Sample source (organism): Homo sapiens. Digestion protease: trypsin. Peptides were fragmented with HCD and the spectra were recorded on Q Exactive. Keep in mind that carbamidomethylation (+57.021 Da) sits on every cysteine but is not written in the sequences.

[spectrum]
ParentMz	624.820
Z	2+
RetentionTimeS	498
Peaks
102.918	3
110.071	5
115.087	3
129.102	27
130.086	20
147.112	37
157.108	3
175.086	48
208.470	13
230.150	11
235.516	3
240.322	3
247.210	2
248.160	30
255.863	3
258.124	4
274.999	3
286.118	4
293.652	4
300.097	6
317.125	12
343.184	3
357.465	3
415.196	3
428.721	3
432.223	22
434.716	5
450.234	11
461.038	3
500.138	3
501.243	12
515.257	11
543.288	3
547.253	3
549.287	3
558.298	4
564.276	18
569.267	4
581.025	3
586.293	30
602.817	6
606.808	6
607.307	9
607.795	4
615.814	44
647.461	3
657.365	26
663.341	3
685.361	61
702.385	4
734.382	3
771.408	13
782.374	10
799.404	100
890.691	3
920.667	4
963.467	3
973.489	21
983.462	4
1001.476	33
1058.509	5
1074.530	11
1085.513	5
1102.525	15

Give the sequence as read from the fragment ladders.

The precursor's neutral mass is 1247.625 Da, given m/z 624.820 and charge 2+.

y ladder from the C-terminus, baseline water + proton = 19.018:
y1 147.112: +128.094 = K
y2 248.160: +101.048 = T
y? 450.234: +202.074 = a gap consistent with A + M, or D + S
y? 564.276: +114.042 = N
y? 663.341: +99.065 = V
y? 734.382: +71.041 = A
Delta (MH+ - last y): 514.25 = a stretch of undetermined residues

b series, read from the N-terminus, starting from a proton (1.007):
b? 515.257: +514.250 = a stretch of undetermined residues
b? 586.293: +71.036 = A
b? 685.361: +99.068 = V
b? 799.404: +114.043 = N
b? 1001.476: +202.072 = a gap consistent with A + M, or D + S
b? 1102.525: +101.049 = T
The whole peptide (MH+ - H2O) lies 128.10 above the last b ion, matching K

These steps get as far as [gap 514.250]AVN[gap 202.072]TK, leaving the gaps open.

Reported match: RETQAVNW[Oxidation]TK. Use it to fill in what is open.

514.250 Da is RETQ, whose residues add up to 514.250.
202.072 Da is W[Oxidation], whose residues add up to 202.074.
Its calculated mass is 1247.626 Da, and the precursor gives 1247.625.

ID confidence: 90%
Fragment matches: 129.102 (y1-H2O); 130.086 (y1-NH3); 147.112 (y1); 230.150 (y2-H2O); 248.160 (y2); 293.652 (b5²⁺); 317.125 (int NW[Oxidation]); 343.184 (b6²⁺); 432.223 (y3-H2O); 450.234 (y3); 501.243 (b8²⁺); 515.257 (b4); 547.253 (y4-NH3); 558.298 (a5); 564.276 (y4); 569.267 (b5-NH3); 586.293 (b5); 615.814 (prec-H2O²⁺); 657.365 (a6); 663.341 (y5); 685.361 (b6); 734.382 (y6); 771.408 (a7); 782.374 (b7-NH3); 799.404 (b7); 973.489 (a8); 983.462 (b8-H2O); 1001.476 (b8); 1074.530 (a9); 1102.525 (b9)